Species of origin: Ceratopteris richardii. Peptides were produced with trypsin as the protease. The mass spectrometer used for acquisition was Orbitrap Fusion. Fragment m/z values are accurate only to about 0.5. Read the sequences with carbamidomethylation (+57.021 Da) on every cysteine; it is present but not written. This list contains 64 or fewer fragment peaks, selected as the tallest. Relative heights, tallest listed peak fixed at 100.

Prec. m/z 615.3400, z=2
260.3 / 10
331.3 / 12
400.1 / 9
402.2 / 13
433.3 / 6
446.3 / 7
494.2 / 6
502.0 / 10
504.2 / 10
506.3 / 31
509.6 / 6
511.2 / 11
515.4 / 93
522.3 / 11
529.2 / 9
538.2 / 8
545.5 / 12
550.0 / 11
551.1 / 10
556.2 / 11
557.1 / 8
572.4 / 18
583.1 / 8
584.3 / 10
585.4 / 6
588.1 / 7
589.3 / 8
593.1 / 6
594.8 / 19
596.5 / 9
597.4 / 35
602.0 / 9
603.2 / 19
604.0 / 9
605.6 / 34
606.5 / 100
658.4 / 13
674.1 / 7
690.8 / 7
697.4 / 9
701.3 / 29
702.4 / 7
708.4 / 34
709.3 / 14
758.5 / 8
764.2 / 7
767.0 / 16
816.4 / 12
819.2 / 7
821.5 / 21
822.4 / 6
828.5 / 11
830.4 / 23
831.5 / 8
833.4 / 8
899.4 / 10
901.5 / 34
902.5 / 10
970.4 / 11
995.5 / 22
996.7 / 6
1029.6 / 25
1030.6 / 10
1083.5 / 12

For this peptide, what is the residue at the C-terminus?
Lysine (K)

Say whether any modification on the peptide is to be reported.
None to report.

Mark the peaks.
y2 260.3, y3 331.3, b4 400.1, y4 402.2, y10-H2O++ 506.3, b5-H2O 511.2, y5 515.4, b5 529.2, y6 572.4, p-H2O++ 606.5, b6 658.4, b7-H2O 697.4, y7 701.3, y7 iso1 702.4, b8 828.5, y8 830.4, y8 iso1 831.5, b9 899.4, y9 901.5, y9 iso1 902.5, b10 970.4, y10 1029.6, y10 iso1 1030.6, b11 1083.5

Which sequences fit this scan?
SIQAEEGIAALK, probability 0.99

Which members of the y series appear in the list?
y2, y3, y4, y5, y6, y7, y8, y9 and y10.

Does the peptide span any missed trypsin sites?
Zero missed sites.

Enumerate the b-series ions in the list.
b4, b5, b6, b8, b9, b10 and b11.

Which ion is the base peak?
At m/z 606.5 the ion is p-H2O++, which denotes the whole peptide after loss of water.